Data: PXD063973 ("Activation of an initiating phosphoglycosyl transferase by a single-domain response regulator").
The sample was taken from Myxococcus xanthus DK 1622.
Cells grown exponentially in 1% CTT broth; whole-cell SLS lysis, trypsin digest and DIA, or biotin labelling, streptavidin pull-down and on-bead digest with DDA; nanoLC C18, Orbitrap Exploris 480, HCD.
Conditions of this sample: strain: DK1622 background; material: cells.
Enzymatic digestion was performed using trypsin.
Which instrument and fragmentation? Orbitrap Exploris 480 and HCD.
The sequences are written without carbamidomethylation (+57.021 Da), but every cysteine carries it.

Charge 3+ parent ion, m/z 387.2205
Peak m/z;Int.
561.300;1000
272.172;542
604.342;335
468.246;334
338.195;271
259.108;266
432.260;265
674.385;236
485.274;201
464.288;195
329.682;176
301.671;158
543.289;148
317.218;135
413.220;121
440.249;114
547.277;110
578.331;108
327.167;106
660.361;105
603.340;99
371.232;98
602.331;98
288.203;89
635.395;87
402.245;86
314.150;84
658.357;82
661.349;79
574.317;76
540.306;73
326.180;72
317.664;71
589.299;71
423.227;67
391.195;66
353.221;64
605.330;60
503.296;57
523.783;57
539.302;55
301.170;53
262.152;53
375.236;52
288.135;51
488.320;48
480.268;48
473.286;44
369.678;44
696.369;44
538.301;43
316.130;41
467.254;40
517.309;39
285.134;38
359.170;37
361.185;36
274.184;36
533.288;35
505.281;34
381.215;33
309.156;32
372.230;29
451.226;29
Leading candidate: KLENPNFVAK
How sure: 99%
Mods: none | Theoretical neutral mass: 1158.6397 Da | Precursor mass error: -0.0 ppm | Intensity explained: 39% | Cleavages seen: 5 of 9 | From protein: Valine--tRNA ligase (valS, Q1D3Z2) | Location: 892-901 | Observed mass: 1158.640 Da | Residues the ladder does not order: K1-E3, V8-K10
Fragment assignments: 317.22: y3 +VAK, 464.29: y4 +F, 578.33: y5 +N, 338.20: y6^2+ +P, 371.23: b3 +KLE, 485.27: b4 +N, 696.37: b6 +PN, 561.30: y5-17, 658.36: y6-17, 329.68: y6-17^2+, 451.23: y8-17^2+, 353.22: b3-18, 468.25: b4-17, 413.22: b7-18^2+, 381.22: prec-18^3+, 359.17: internal-PNF